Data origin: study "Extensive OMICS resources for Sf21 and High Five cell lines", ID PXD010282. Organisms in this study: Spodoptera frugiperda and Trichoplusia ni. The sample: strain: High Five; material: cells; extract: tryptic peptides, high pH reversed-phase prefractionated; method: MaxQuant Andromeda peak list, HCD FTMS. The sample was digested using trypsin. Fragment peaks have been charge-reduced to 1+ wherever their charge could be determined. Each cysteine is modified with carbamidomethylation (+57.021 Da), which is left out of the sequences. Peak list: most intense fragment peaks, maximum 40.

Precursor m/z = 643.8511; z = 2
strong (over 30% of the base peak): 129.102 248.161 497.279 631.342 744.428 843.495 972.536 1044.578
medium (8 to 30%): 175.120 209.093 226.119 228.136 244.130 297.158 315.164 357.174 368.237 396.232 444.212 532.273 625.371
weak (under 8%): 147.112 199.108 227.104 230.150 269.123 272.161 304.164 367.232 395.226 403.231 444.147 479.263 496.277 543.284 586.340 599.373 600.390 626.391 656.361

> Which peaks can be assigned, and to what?
y1 at 175.120, y2 at 304.164, y3 at 403.231, y4 at 532.273, y5 at 631.342, y6 at 744.428, y7 at 843.495, y8 at 972.536, y10++ at 586.340, b2 at 244.130, b3 at 315.164, b4 at 444.212, b5 at 543.284, b6 at 656.361, b2-H2O at 226.119, b2-NH3 at 227.104, b3-H2O at 297.158

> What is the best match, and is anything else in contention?
DKAEVLVEVER [secure, 99%]

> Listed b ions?
b2, b3, b4, b5 and b6.

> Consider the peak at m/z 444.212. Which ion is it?
Peak at m/z 444.212, assigned b4: the first 4 residues (DKAE), charge 1+.

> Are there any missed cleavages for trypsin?
The missed-cleavage count is 1, with no cut after K2.

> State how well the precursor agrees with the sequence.
Compared with the calculated m/z (643.8512), the error amounts to -0.1 ppm.